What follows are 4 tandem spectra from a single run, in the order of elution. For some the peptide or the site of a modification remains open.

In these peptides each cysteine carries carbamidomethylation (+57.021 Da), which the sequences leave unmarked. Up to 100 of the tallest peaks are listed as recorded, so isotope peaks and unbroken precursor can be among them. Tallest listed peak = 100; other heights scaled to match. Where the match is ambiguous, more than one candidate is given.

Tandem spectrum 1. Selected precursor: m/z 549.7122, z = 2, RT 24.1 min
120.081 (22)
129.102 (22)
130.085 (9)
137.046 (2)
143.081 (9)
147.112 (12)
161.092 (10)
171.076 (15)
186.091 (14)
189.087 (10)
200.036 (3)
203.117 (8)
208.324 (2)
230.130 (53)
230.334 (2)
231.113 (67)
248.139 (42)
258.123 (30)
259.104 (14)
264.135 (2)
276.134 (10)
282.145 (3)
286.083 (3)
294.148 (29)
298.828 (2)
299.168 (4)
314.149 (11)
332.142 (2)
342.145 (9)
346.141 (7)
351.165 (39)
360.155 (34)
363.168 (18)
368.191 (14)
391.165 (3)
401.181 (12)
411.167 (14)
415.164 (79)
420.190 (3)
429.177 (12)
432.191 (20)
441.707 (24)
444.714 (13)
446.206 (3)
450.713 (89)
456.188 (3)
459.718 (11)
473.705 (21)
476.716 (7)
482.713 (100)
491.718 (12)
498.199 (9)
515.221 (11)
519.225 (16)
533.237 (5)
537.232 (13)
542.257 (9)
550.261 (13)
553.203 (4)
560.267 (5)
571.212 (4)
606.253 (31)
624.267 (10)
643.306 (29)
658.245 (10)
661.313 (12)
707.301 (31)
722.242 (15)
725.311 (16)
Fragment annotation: 120.08 is F immonium | 129.10 is y1-H2O | 130.09 is y1-NH3 | 147.11 is y1 | 248.14 is a2 | 258.12 is b2-H2O | 259.10 is b2-NH3 | 276.13 is b2 | 294.15 is y2 | 360.16 is b3-NH3 | 363.17 is y3-H3PO4 | 446.21 is b4-H2O | 533.24 is b5-H2O | 537.23 is y5-H3PO4 | 571.21 is y5-CH4SO | 624.27 is y6-H3PO4 | 658.25 is y6-CH4SO | 707.30 is b7-H3PO4 | 722.24 is y6 | 725.31 is y7-H3PO4
Sequence: QFTSSSS(+79.97)M(+15.99)K
Probability: 60%
Could also be: QFTSS(+79.97)SSM(+15.99)K, 20%; QFTSSS(+79.97)SM(+15.99)K, 10%; QFTS(+79.97)SSSM(+15.99)K, 5%
The site of the modification is ambiguous.

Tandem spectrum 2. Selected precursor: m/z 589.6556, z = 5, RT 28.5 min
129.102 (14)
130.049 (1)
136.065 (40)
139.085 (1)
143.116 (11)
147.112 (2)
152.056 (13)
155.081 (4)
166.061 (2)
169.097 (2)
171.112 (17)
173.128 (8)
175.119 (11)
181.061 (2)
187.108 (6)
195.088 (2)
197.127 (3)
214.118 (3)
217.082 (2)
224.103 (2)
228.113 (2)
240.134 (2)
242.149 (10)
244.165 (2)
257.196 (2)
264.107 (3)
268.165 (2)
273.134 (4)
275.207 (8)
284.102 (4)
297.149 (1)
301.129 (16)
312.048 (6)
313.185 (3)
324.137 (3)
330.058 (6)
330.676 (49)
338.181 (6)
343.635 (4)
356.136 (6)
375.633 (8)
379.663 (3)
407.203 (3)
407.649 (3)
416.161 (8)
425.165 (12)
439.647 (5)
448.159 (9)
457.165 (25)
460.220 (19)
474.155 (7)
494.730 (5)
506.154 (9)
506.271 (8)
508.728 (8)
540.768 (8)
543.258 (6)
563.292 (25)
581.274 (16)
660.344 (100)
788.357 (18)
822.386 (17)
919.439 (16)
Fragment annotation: nothing assigned
Sequence: none found

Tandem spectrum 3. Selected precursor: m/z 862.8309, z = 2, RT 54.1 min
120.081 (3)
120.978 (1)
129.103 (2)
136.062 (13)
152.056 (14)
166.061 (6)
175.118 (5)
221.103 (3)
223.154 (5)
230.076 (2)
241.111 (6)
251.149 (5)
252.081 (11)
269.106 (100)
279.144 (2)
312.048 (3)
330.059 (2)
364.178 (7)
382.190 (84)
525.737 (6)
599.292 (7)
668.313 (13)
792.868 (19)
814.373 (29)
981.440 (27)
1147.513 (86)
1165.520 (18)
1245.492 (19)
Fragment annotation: 120.08 is F immonium | 175.12 is y1 | 223.15 is int. HL-CO | 241.11 is a2 | 251.15 is int. HL | 269.11 is b2 | 364.18 is b3-H2O | 382.19 is b3 | 599.29 is y4 | 668.31 is y5-H3PO4 | 981.44 is y8-H3PO4 | 1245.49 is y10-H3PO4
Sequence: MHLPS(+79.97)PTDS(+79.97)NFYR
Probability: 95%
Modifications: phosphorylation on S5 and phosphorylation on S9
Calculated mass: 1723.6467 Da
Precursor error: +0.3 ppm
Cleavages seen: 4 of 12
Source protein: Epidermal growth factor receptor (EGFR, P00533)

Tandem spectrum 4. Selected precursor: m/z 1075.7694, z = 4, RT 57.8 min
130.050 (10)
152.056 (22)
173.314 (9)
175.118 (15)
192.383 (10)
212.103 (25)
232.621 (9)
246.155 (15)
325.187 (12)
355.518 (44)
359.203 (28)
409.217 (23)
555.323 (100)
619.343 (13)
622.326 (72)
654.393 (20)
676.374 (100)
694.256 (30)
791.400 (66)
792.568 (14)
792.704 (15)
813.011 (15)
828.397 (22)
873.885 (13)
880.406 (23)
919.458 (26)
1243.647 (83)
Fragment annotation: nothing assigned
Sequence: unidentified

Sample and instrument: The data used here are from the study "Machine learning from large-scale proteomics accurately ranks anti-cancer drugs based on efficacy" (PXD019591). Sampled organism(s): Homo sapiens. Experimental condition: material: cancer cell line. For digestion, trypsin was used. For these measurements the instrument was Q Exactive Plus.